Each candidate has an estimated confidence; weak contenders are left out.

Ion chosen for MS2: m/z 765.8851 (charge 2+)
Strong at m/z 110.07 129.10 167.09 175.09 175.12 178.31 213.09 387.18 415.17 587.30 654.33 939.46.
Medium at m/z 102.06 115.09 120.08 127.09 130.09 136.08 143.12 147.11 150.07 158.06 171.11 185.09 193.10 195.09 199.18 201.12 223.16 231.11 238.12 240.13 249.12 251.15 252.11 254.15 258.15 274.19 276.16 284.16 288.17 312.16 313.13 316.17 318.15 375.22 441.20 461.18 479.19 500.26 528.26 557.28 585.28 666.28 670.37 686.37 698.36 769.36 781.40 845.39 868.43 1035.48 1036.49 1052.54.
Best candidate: GYGHIGIM(ox)VPDVEK
Confidence: 99%
PTMs: oxidation on M8 | Formula: C68H107N17O21S | Theoretical neutral mass: 1529.7548 Da | Precursor mass error: +0.5 ppm | Intensity explained: 43% | Bond coverage: 9 of 13 | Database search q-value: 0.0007 | Protein: Lactoylglutathione lyase (O3P69_017550, A0AAW0TXH7) | Species: Scylla paramamosain | Measured neutral mass: 1529.756 Da | Order not fixed by the main ion series: G1-H4, P10-D11
Marked peaks:
147.11	y1
276.16	y2
375.22	y3
587.30	y5
686.37	y6
415.17	b4
528.26	b5
585.28	b6
698.36	b7
845.39	b8
129.10	y1-H2O
130.09	y1-NH3
258.15	y2-H2O
781.40	b8-CH4SO
193.10	a2
387.18	a4
500.26	a5
557.28	a6
670.37	a7
312.16	internal VPD
318.15	internal GIM(ox)
441.20	internal PDVE
102.06	immonium E
110.07	immonium H
136.08	immonium Y

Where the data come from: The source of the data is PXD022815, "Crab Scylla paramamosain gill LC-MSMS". Source species: Scylla paramamosain. Label-free proteomics of mud crab gills to study responses to low (5 ppt) and high (33 ppt) salinity compared with 25 ppt control, after 6 hours and 10 days of exposure. Three individuals per group were sampled. Protease: trypsin. MS/MS on Orbitrap Fusion Lumos, fragmentation by HCD.